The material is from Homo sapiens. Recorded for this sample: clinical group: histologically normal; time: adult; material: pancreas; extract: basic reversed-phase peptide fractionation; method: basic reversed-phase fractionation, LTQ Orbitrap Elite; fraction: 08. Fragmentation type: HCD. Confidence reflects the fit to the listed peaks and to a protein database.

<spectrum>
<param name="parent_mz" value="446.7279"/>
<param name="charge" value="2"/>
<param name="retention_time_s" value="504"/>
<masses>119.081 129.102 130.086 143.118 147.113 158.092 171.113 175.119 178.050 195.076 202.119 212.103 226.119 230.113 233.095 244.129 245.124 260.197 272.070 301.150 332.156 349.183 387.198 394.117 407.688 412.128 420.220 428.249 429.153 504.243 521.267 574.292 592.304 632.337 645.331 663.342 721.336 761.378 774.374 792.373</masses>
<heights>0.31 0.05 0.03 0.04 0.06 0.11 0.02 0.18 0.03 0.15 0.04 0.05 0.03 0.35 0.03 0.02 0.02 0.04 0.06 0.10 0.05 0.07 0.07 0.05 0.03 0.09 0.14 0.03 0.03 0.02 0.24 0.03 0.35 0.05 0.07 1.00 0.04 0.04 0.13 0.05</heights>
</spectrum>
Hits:
1. TQAATASSR, probability 99%
Modifications: none
Mass error: +0.3 ppm
Share of listed intensity explained: 72%
Cleavages seen: 6 of 8
Neutral mass: 891.441 Da
Order not fixed by the main ion series: T1-Q2
Labelled peaks:
  158.09 y1-NH3
  175.12 y1
  202.12 a2
  212.10 b2-H2O
  226.12 AAT-H2O internal
  230.11 b2
  244.13 AAT internal
  245.12 y2-NH3
  301.15 b3
  332.16 y3-NH3
  349.18 y3
  387.20 y8-H2O++
  420.22 y4
  504.24 y5-NH3
  521.27 y5
  574.29 y6-H2O
  592.30 y6
  645.33 y7-H2O
  663.34 y7
  774.37 y8-NH3